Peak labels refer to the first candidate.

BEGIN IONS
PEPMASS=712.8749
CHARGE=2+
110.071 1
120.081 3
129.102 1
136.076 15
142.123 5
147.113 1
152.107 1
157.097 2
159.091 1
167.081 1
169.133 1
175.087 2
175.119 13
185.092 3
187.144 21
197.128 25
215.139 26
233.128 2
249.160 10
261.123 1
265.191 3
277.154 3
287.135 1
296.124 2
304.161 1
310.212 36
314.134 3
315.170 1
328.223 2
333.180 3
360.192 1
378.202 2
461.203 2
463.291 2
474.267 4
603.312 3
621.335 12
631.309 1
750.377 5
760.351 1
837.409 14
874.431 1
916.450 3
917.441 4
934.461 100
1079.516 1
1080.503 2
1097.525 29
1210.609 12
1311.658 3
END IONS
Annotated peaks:
mz,ion
120.081,F immonium
136.076,Y immonium
157.097,internal PS-CO
167.081,internal PS-H2O
175.119,y1
185.092,internal PS
187.144,a2
197.128,b2-H2O
215.139,b2
233.128,internal YP-CO
249.160,internal IY-CO
261.123,internal YP
277.154,internal IY
287.135,y2-NH3
296.124,internal PSE-H2O
304.161,y2
310.212,b3-H2O
314.134,internal PSE
328.223,b3
360.192,internal TIY-H2O
378.202,internal TIY
461.203,internal PSEF
474.267,y4
621.335,y5
631.309,internal PSEFGL
750.377,y6
837.409,y7
916.450,y8-H2O
917.441,y8-NH3
934.461,y8
1079.516,y9-H2O
1080.503,y9-NH3
1097.525,y9
1210.609,y10
1311.658,y11
Top hit: ITIYPSEFGLER
How sure: 99%
Chemical formula: C66H101N15O20; Calculated monoisotopic mass: 1423.7347 Da; Intensity explained: 93%; Cleavages seen: 10 of 11; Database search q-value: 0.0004; Measured neutral mass: 1423.735 Da; Stretches of unproven order: G9-L10

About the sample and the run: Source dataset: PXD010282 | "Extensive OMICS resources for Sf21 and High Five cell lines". Species listed for the study: Spodoptera frugiperda and Trichoplusia ni. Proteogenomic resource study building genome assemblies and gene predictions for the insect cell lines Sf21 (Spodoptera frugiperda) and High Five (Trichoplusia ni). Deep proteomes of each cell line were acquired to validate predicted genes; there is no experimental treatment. Protease: trypsin. Fragments with a clear isotope pattern were recalculated as singly charged ions.